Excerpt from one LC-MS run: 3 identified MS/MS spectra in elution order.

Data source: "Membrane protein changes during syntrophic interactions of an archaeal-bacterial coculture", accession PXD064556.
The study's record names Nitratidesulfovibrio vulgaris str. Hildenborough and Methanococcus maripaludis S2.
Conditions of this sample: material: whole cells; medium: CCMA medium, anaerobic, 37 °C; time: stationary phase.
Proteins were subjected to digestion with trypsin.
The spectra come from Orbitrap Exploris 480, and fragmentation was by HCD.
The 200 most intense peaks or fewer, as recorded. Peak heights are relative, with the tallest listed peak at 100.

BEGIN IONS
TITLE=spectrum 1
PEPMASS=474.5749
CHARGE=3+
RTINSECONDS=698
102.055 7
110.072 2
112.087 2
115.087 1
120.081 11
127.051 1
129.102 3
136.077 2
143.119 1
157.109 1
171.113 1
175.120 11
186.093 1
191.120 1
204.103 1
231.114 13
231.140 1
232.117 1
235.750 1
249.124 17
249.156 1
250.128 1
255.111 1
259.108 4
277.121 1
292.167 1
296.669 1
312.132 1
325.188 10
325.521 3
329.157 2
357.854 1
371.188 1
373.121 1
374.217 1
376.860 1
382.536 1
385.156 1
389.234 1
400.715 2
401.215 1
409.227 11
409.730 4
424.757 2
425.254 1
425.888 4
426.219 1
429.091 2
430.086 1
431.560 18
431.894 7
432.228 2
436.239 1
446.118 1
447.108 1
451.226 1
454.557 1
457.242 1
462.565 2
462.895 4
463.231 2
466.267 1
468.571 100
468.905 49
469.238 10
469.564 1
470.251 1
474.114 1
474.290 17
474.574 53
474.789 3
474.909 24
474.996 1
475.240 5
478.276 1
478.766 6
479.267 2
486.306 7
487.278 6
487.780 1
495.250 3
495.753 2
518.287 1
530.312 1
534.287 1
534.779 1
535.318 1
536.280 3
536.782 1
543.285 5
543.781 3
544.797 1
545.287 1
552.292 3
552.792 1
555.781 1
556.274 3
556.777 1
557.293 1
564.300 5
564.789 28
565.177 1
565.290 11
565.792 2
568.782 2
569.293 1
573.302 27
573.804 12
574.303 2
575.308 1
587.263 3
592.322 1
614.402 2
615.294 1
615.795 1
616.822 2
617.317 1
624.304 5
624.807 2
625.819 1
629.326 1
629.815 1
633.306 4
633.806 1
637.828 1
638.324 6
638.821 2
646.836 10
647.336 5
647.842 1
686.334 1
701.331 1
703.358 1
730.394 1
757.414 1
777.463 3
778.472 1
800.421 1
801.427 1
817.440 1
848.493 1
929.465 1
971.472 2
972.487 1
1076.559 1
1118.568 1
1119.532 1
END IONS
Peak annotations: 175.120: y1; 535.318: y4; 296.669: y5^2; 817.440: y7; 409.227: y7^2; 487.278: y8^2; 544.797: y9^2; 573.302: y10^2; 382.536: y10^3; 646.836: y11^2; 431.560: y11^3; 277.121: b2; 624.304: b11^2; 157.109: y1-18; 518.287: y4-17; 800.421: y7-17; 400.715: y7-17^2; 478.766: y8-17^2; 536.280: y9-17^2; 564.300: y10-18^2; 564.789: y10-17^2; 637.828: y11-18^2; 638.324: y11-17^2; 259.108: b2-18; 587.263: b5-18; 615.294: b11-18^2; 102.055: a1; 249.124: a2; 468.571: prec-18^3; 474.574: prec^3; 329.157: GDR internal; 112.087: Imm-R-17; 120.081: Imm-F; 250.128: a2+i; 401.215: y7-17^2+i; 409.730: y7^2+i; 431.894: y11^3+i; 432.228: y11^3+2i; 468.905: prec-18^3+i; 469.238: prec-18^3+2i; 474.909: prec^3+i; 475.240: prec^3+2i; 479.267: y8-17^2+i; 487.780: y8^2+i; 536.782: y9-17^2+i; 565.290: y10-17^2+i; 565.792: y10-17^2+2i; 573.804: y10^2+i; 574.303: y10^2+2i; 615.795: b11-18^2+i; 624.807: b11^2+i; 638.821: y11-17^2+i; 647.336: y11^2+i; 647.842: y11^2+2i
Suggested sequence: EFGDRPQGGFRR
Conf.: fairly confident
Competing matches: nothing close
Monoisotopic mass: 1420.6960 Da | Explained intensity: 75% | Source protein: Conserved domain protein (DVU_0907, Q72DM2) | Organism: Nitratidesulfovibrio vulgaris

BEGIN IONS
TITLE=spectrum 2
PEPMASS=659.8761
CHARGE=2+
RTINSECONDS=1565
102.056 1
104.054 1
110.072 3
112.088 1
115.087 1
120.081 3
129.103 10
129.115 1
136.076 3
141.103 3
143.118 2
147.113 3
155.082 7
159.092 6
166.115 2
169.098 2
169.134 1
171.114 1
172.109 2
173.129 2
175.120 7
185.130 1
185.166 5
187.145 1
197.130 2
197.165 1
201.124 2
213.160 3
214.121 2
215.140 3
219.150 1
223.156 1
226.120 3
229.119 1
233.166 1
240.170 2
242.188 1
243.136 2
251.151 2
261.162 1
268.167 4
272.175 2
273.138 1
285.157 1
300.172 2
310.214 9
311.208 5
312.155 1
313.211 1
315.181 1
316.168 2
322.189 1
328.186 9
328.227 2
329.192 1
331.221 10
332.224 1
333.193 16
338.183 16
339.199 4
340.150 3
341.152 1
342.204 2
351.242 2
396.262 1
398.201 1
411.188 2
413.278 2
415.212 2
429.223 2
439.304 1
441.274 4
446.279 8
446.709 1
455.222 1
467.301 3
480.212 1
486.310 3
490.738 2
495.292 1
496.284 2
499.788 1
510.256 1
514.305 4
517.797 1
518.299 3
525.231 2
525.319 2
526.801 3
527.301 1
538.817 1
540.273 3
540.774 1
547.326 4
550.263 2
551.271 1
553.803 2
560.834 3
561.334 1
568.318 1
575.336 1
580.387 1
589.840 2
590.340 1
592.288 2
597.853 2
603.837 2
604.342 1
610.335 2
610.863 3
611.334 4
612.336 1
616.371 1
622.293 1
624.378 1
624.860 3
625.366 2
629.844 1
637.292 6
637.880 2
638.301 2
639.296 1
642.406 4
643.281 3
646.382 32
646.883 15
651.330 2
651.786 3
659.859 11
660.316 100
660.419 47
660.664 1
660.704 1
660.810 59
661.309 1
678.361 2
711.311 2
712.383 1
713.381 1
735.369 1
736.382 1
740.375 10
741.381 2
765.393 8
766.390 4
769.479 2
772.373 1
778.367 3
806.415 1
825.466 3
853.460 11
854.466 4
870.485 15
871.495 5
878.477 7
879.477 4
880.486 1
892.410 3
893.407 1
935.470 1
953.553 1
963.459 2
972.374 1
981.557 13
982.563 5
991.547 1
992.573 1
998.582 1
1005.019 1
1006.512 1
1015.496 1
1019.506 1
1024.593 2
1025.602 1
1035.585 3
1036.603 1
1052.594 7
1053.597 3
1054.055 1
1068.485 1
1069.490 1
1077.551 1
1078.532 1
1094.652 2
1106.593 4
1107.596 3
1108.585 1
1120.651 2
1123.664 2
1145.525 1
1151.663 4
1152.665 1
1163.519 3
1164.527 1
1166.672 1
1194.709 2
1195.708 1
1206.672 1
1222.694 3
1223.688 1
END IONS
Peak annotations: 175.120: y1; 338.183: y2; 550.263: y4; 637.292: y5; 765.393: y6; 878.477: y7; 991.547: y8; 496.284: y8^2; 1106.593: y9; 553.803: y9^2; 610.335: y10^2; 213.160: b2; 328.186: b3; 441.274: b4; 769.479: b7; 981.557: b9; 185.166: a2; 413.278: a4; 342.204: LDI internal; 112.088: Imm-R-17; 129.115: Imm-R; 136.076: Imm-Y; 329.192: b3+i; 551.271: y4+i; 766.390: y6+i; 879.477: y7+i; 880.486: y7+2i; 982.563: b9+i; 1107.596: y9+i
Suggested sequence: VLDILKSPDYR
Conf.: confident
Competing matches: nothing close
Monoisotopic mass: 1317.7293 Da | Explained intensity: 16% | Source protein: Toluene tolerance family protein (DVU_1243, Q72CP0) | Position in protein: 41-51 | Organism: Nitratidesulfovibrio vulgaris

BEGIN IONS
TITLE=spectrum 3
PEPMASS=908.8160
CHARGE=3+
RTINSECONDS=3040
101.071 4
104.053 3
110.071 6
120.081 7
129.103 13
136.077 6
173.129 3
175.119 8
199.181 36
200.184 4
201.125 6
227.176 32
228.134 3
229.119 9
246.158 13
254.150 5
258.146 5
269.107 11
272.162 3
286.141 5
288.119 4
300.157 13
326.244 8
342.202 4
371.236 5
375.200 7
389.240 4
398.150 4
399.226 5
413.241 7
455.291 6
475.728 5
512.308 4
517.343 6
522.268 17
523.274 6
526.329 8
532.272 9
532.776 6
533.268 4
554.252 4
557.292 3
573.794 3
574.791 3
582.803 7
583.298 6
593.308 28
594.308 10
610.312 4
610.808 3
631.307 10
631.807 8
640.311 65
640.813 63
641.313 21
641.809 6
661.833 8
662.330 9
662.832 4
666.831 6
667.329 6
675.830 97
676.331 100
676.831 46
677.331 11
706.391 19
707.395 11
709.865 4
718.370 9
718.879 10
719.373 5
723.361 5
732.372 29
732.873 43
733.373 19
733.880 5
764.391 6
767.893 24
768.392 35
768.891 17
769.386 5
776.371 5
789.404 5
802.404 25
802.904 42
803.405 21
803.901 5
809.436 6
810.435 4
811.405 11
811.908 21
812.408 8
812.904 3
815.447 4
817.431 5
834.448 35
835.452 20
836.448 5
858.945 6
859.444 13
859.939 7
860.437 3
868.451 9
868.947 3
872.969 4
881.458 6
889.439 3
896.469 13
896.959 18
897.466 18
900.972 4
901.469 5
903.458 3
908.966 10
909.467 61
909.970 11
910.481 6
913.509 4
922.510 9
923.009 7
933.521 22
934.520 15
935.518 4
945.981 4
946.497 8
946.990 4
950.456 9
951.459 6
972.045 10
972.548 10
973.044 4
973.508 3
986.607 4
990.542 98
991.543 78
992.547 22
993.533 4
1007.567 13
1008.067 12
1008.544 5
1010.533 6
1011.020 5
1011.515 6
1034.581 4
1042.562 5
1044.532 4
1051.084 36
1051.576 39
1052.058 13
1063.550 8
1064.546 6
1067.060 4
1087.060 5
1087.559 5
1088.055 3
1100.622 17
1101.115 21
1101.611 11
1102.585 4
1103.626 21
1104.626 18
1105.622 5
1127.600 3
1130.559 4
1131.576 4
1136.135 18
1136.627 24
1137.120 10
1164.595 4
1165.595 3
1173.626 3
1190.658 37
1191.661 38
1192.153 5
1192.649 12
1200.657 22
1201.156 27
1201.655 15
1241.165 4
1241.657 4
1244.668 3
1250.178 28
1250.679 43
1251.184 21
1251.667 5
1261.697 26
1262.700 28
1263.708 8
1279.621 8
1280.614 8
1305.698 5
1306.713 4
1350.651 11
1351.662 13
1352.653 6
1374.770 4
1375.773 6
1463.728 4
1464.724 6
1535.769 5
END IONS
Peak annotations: 175.119: y1; 246.158: y2; 375.200: y3; 522.268: y4; 593.308: y5; 706.391: y6; 834.448: y7; 933.521: y8; 990.542: y9; 1103.626: y10; 1190.658: y11; 1261.697: y12; 1374.770: y13; 269.107: b2; 398.150: b3; 554.252: b4; 764.391: b6; 950.456: b8; 475.728: b8^2; 1063.550: b9; 532.272: b9^2; 1164.595: b10; 582.803: b10^2; 1279.621: b11; 640.311: b11^2; 1350.651: b12; 675.830: b12^2; 1463.728: b13; 732.372: b13^2; 767.893: b14^2; 811.405: b15^2; 896.469: b17^2; 817.431: y7-17; 973.508: y9-17; 1173.626: y11-17; 1244.668: y12-17; 573.794: b10-18^2; 631.307: b11-18^2; 666.831: b12-18^2; 723.361: b13-18^2; 802.404: b15-18^2; 858.945: b16-18^2; 859.444: b16-17^2; 173.129: SL-28 internal; 201.125: SL internal; 228.134: VQ internal; 254.150: LAS-18 internal; 258.146: SLG internal; 272.162: LAS internal; 288.119: TDA internal; 300.157: IGE internal; 413.241: IGEL internal; 101.071: Imm-Q; 104.053: Imm-M; 110.071: Imm-H; 120.081: Imm-F; 523.274: y4+i; 532.776: b9^2+i; 594.308: y5+i; 631.807: b11-18^2+i; 640.813: b11^2+i; 641.313: b11^2+2i; 641.809: b11^2+3i; 667.329: b12-18^2+i; 676.331: b12^2+i; 676.831: b12^2+2i; 677.331: b12^2+3i; 707.395: y6+i; 732.873: b13^2+i; 733.373: b13^2+2i; 733.880: b13^2+3i; 768.392: b14^2+i; 768.891: b14^2+2i; 769.386: b14^2+3i; 802.904: b15-18^2+i; 803.405: b15-18^2+2i; 803.901: b15-18^2+3i; 811.908: b15^2+i; 812.408: b15^2+2i; 812.904: b15^2+3i; 835.452: y7+i; 836.448: y7+2i; 859.939: b16-17^2+i; 860.437: b16-17^2+2i; 934.520: y8+i; 935.518: y8+2i; 951.459: b8+i; 991.543: y9+i; 992.547: y9+2i; 1064.546: b9+i; 1104.626: y10+i; 1105.622: y10+2i; 1165.595: b10+i; 1191.661: y11+i; 1262.700: y12+i; 1263.708: y12+2i; 1280.614: b11+i; 1351.662: b12+i; 1352.653: b12+2i; 1375.773: y13+i; 1464.724: b13+i
Suggested sequence: MHERPIGELTDALASLGVQIAFEAR
Conf.: confident
Competing matches: nothing close
Monoisotopic mass: 2723.4065 Da | Explained intensity: 63% | Source protein: 3-phosphoshikimate 1-carboxyvinyltransferase (aroA, Q72EV5) | Position in protein: 112-136 | Organism: Nitratidesulfovibrio vulgaris